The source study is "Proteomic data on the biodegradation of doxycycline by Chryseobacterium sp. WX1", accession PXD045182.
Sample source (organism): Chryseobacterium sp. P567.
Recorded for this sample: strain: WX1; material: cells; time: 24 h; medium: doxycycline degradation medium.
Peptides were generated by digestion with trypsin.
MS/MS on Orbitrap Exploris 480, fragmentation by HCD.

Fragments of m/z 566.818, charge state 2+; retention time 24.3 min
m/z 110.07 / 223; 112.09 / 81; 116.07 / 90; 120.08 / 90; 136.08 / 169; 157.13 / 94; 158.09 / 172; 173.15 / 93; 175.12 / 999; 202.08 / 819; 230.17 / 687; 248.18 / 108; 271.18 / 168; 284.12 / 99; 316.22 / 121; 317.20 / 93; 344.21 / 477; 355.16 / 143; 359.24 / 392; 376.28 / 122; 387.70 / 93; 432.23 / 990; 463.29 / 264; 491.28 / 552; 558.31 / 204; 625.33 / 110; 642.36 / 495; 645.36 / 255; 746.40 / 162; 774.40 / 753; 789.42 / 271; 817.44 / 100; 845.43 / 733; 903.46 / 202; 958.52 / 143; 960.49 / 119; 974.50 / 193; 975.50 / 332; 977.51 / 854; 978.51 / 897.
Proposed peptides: {"[+229.1629]-NFPGEAIR": "99%"}
Molecular formula: C48[13C]4H82N13[15N]O14
Monoisotopic mass: 1131.6239 Da
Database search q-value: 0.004
Observed mass: 1131.621 Da
Peptide ends: one end was not made by the enzyme
Order not fixed by the main ion series: P3-G4
Fragment assignments: 175.12 -> y1 +R, 359.24 -> y3 +AI, 642.36 -> y6 +PGE, 789.42 -> y7 +F, 344.21 -> b1 +[+229.1629]-N, 491.28 -> b2 +F, 645.36 -> b4 +PG, 774.40 -> b5 +E, 845.43 -> b6 +A, 958.52 -> b7 +I, 158.09 -> y1-NH3, 271.18 -> y2-NH3, 625.33 -> y6-NH3, 316.22 -> a1, 463.29 -> a2, 746.40 -> a5, 817.44 -> a6, 558.31 -> precursor-NH3^2, 284.12 -> PGE internal, 355.16 -> PGEA internal, 112.09 -> immonium R-NH3, 120.08 -> immonium F, 230.17 -> whole tag